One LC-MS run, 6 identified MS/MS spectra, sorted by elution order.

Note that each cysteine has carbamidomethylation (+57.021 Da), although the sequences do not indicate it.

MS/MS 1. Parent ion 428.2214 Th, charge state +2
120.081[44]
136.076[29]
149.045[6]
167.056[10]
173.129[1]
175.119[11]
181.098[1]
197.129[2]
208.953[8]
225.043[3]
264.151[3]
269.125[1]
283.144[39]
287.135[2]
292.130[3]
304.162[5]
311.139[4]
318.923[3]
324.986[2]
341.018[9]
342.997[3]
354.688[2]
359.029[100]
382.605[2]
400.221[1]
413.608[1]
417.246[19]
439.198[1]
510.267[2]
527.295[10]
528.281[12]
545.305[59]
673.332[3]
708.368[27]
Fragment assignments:
mz,ion
545.305,y4
120.081,Imm-F
283.144,a2
136.076,Imm-Y
708.368,y5
417.246,y3
528.281,y4-NH3
175.119,y1
527.295,y4-H2O
304.162,y2
311.139,b2
292.130,internal YQ
264.151,y4-H2O++
354.688,y5++
287.135,y2-NH3
400.221,y3-NH3
439.198,b3
Best match: FYQLER, probability 99%
Share of listed intensity explained: 64%
Bond coverage: 5 of 5
Measured neutral mass: 854.428 Da
Residues whose order the peaks leave open: none

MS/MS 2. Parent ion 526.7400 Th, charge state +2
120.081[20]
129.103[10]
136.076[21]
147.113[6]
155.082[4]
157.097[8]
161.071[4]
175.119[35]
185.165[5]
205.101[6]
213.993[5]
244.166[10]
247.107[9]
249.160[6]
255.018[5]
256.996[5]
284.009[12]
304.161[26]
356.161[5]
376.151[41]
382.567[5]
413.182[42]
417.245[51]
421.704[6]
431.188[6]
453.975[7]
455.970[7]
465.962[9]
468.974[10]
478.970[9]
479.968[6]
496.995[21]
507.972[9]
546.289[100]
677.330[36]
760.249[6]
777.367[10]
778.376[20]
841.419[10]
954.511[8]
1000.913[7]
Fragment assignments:
mz,ion
546.289,y4
417.245,y3
376.151,b3
677.330,y5
175.119,y1
304.161,y2
136.076,Imm-Y
778.376,y6
247.107,a2
Best match: (-17.03)-QYTMELER, probability 99%
Share of listed intensity explained: 54%
Bond coverage: 6 of 7
Measured neutral mass: 1051.465 Da
Residues whose order the peaks leave open: Q1-Y2

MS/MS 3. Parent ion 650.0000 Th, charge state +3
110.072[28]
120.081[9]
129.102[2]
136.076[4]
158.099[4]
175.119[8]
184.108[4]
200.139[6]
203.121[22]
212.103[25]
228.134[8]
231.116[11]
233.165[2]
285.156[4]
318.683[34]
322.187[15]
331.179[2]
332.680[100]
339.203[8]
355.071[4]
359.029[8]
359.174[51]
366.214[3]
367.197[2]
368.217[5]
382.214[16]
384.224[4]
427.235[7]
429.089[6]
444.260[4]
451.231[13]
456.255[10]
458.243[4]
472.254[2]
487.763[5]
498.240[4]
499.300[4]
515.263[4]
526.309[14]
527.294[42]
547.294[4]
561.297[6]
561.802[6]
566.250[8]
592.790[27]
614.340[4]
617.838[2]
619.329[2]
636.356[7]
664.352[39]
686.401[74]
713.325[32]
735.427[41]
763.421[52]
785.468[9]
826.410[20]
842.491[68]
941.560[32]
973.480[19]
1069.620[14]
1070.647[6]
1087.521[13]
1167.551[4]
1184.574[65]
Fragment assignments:
mz,ion
332.680,b6++
1184.574,y9
763.421,b7
359.174,internal PNF
527.294,b5
735.427,a7
664.352,b6
713.325,y5
110.072,Imm-H
592.790,y9++
212.103,internal PN
826.410,y6
973.480,y7
382.214,b7++
322.187,y2
1087.521,y8
451.231,y3
456.255,b4
120.081,b2-NH3++
175.119,y1
636.356,a6
561.802,b10++ M+1
561.297,b10++
487.763,b9++
184.108,internal PN-CO
1167.551,y9-NH3
458.243,internal VPNF
499.300,a5
617.838,b11++
472.254,internal PNFI
Best match: RVAEAHVPNFIFDEFR picked at isotope +1, probability 90%
Share of listed intensity explained: 63%
Bond coverage: 11 of 15
Measured neutral mass: 1946.978 Da (M+1 peak)
Residues whose order the peaks leave open: R1-E4, F12-D13

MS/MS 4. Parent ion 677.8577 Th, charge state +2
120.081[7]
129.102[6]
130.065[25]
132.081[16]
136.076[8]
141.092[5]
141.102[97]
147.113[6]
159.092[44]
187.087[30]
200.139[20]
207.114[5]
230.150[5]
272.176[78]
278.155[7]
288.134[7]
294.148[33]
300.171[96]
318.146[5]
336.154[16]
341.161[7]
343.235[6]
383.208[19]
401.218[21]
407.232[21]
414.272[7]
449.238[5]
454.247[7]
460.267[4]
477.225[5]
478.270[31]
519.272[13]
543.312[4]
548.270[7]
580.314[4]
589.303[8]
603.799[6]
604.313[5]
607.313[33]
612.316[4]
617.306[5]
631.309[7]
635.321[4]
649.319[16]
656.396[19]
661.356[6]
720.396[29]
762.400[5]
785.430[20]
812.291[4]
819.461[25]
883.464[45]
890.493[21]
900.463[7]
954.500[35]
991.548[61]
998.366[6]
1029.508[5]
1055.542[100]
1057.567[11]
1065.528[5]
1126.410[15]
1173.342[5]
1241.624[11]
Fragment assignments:
mz,ion
1055.542,y9
300.171,b2
272.176,a2
991.548,y9-CH4SO
883.464,y7
159.092,Imm-W
954.500,y8
607.313,y5
294.148,y2
478.270,y4
720.396,y6
819.461,y7-CH4SO
401.218,b3
890.493,y8-CH4SO
407.232,y3
383.208,b3-H2O
656.396,y6-CH4SO
336.154,internal TAY
519.272,y9-H2O++
1241.624,y10
589.303,y5-H2O
136.076,Imm-Y
288.134,internal WT
414.272,y4-CH4SO
454.247,b4-H2O
343.235,y3-CH4SO
129.102,y1-H2O
147.113,y1
449.238,internal TAYL
230.150,y2-CH4SO
318.146,internal TAY-H2O
617.306,b5-H2O
543.312,y5-CH4SO
612.316,y10-H2O++
635.321,b5
Best match: IWTAYLEAIM(+15.99)K, probability 99%
Share of listed intensity explained: 70%
Bond coverage: 10 of 10
Measured neutral mass: 1353.701 Da
Residues whose order the peaks leave open: none

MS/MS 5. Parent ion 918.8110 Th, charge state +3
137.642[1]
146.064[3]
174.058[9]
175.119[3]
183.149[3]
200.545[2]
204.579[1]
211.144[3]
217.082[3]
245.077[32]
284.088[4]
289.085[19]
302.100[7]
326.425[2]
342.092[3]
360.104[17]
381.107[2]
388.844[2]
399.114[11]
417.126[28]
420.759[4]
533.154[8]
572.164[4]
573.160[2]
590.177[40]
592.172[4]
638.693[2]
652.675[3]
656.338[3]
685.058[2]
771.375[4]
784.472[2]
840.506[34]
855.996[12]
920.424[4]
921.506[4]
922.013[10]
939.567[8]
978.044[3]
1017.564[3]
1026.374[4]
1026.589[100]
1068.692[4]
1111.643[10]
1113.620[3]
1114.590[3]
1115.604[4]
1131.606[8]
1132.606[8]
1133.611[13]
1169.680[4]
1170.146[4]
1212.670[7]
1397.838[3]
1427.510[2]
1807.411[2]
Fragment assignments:
mz,ion
1026.589,y19++
590.177,b5
840.506,y7
245.077,internal DE
417.126,internal DEDG
289.085,b2
360.104,internal DED
855.996,y16++
1111.643,y21++
174.058,b1
939.567,y8
533.154,b4
302.100,internal EDG
284.088,internal EDG-H2O
572.164,b5-H2O
921.506,y17++
420.759,y7++
342.092,internal DED-H2O
1017.564,y19-H2O++
211.144,internal LP
217.082,internal DE-CO
146.064,a1
978.044,y18++
183.149,internal LP-CO
175.119,y1
Best match: (+42.01)-MDEDGLPLMGSGIDLTKVPAIQQKR, probability 90%
Share of listed intensity explained: 74%
Bond coverage: 11 of 24
Measured neutral mass: 2753.411 Da
Residues whose order the peaks leave open: E3-D4, G10-K17, P19-K24

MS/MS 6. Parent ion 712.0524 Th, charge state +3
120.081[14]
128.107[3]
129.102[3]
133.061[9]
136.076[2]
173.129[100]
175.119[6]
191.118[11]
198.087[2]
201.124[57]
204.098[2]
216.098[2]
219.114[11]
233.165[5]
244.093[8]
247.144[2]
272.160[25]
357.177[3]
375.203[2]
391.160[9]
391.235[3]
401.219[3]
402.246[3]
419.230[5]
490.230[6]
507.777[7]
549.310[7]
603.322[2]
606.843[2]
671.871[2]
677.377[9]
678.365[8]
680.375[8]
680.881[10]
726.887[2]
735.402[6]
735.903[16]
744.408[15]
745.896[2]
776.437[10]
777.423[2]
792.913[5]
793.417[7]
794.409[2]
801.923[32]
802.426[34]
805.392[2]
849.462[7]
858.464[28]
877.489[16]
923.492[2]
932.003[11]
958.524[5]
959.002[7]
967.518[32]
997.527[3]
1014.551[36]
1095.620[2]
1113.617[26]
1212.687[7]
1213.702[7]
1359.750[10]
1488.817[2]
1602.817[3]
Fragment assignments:
mz,ion
173.129,a2
201.124,b2
1014.551,y8
802.426,y13++ M+1
967.518,y16++
801.923,y13++
858.464,y14++
1113.617,y9
272.160,b3
877.489,y7
735.903,y12-NH3++
744.408,y12++
120.081,Imm-F
932.003,y15++
191.118,internal AF-CO
219.114,internal AF
1359.750,y11
680.881,y11++ M+1
776.437,y6
677.377,y5
391.160,internal N(+0.98)QF
678.365,y17+++
244.093,internal N(+0.98)Q
680.375,y11++
793.417,b14++
1212.687,y10
507.777,y8++
549.310,y4
959.002,y16-NH3++
849.462,y14-H2O++
175.119,y1
490.230,internal N(+0.98)QFV
735.402,y12-H2O++
419.230,b4
958.524,y16-H2O++
792.913,y13-H2O++
357.177,internal LN(+0.98)Q
391.235,a4
1602.817,y13
401.219,b4-H2O
402.246,y3
997.527,y8-NH3
216.098,internal N(+0.98)Q-CO
923.492,b16++
606.843,y10++
247.144,internal FV
375.203,internal QFV
671.871,y11-NH3++
1095.620,y9-H2O
Best match: TVAFLN(+0.98)QFVVHTVQFLNR, probability 90%; or TVAFLNQ(+0.98)FVVHTVQFLNR, probability 5%
Share of listed intensity explained: 93%
Bond coverage: 17 of 17
Measured neutral mass: 2133.135 Da
Residues whose order the peaks leave open: none

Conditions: Organism: Homo sapiens. Digested with trypsin. Frag. method: HCD.